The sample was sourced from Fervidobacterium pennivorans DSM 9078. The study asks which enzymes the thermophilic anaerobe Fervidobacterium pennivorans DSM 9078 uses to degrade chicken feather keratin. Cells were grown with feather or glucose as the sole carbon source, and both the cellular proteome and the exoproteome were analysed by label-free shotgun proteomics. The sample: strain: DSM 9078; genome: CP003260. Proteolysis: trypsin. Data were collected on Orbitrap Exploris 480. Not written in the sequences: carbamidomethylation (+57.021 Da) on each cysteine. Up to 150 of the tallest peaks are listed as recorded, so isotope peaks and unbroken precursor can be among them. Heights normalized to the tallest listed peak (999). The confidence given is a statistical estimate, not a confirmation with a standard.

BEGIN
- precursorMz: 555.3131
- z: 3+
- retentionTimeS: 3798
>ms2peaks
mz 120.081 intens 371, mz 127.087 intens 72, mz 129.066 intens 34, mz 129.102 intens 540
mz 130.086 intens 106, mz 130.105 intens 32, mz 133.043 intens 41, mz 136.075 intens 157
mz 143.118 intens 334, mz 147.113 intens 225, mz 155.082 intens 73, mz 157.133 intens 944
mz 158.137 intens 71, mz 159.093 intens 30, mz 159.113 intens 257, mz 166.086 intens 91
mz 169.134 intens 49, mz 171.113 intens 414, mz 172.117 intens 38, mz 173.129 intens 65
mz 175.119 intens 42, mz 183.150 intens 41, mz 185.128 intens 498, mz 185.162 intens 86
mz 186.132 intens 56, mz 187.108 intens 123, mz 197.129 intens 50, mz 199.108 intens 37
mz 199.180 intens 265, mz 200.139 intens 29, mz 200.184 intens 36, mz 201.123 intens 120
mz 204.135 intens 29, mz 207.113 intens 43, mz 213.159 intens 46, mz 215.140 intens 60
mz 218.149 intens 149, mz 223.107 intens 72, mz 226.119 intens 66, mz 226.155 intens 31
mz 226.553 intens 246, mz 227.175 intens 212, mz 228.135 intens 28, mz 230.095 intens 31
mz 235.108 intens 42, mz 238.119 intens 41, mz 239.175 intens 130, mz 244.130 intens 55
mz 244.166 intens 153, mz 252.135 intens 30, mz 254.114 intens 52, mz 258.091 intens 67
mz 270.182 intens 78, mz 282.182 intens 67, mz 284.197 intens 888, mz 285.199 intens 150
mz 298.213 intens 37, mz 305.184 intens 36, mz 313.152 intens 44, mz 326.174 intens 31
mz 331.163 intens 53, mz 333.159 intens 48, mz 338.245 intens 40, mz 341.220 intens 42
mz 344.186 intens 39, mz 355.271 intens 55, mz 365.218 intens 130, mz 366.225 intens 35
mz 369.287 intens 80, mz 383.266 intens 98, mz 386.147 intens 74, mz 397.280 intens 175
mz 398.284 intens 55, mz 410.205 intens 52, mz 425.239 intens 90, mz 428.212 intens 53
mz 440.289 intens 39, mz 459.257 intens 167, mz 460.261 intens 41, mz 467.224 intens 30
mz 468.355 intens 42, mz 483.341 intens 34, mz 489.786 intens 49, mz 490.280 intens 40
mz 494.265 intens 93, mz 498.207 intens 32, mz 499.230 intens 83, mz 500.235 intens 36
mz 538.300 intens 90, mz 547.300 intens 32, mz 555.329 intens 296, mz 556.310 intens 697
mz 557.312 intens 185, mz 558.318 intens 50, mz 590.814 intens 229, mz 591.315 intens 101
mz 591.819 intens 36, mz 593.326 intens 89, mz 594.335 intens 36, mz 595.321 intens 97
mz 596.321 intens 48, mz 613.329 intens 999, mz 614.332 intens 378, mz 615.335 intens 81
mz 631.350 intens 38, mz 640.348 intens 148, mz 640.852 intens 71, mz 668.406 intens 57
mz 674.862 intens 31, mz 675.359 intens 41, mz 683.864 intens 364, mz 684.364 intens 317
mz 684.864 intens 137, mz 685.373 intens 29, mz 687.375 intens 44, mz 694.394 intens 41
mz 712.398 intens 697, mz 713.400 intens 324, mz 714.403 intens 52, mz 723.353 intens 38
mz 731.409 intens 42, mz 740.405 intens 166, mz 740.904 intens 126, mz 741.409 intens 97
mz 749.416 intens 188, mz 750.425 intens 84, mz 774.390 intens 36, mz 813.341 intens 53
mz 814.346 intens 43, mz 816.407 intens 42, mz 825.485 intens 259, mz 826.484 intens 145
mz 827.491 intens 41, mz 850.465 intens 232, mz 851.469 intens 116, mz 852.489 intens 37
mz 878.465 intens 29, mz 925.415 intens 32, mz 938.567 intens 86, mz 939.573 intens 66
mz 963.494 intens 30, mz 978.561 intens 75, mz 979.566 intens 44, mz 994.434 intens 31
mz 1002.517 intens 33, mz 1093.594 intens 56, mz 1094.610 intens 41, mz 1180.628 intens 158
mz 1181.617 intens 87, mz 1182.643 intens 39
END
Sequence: ALISVSDKTGVVEFAK (confidence 99%)
Chemical formula: C75H126N18O24
Share of listed intensity explained: 36%
Bond coverage: 13 of 15
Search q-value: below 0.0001
Residues the ladder does not order: A1-L2, G10-V11
Peak annotations: 157.133 -> a2, 129.102 -> y1-H2O, 185.128 -> b2, 120.081 -> F immonium, 683.864 -> y13^2, 684.364 -> y13^2 iso1, 850.465 -> y8, 590.814 -> y11^2, 147.113 -> y1, 749.416 -> y7, 740.405 -> y14^2, 1180.628 -> y11, 218.149 -> y2, 640.348 -> y12^2, 684.864 -> y13^2 iso2, 365.218 -> y3, 740.904 -> y14^2 iso1, 201.123 -> y2-NH3, 851.469 -> y8 iso1, 130.086 -> y1-NH3, 591.315 -> y11^2 iso1, 741.409 -> y14^2 iso2, 494.265 -> y4, 593.326 -> y5, 750.425 -> y7 iso1, 978.561 -> y9, 158.137 -> a2 iso1, 640.852 -> y12^2 iso1, 186.132 -> b2 iso1, 1093.594 -> y10, 331.163 -> internal SDK, 489.786 -> y9^2, 979.566 -> y9 iso1, 313.152 -> internal SDK-H2O, 731.409 -> y7-H2O, 675.359 -> y13-H2O^2 iso1, 631.350 -> y12-H2O^2, 298.213 -> b3, 594.335 -> y5 iso1, 591.819 -> y11^2 iso2, 366.225 -> y3 iso1, 130.105 -> y1-H2O iso1, 547.300 -> y10^2, 674.862 -> y13-H2O^2, 200.139 -> y2-H2O
Looks chimeric with: GILLVGPPGTGK (2+), giving 171.113 -> b2, 204.135 -> y2, 284.197 -> b3, 305.184 -> y3, 397.280 -> b4, 459.257 -> y5, 556.310 -> y6, 613.329 -> y7, 712.398 -> y8, 825.485 -> y9, 938.567 -> y10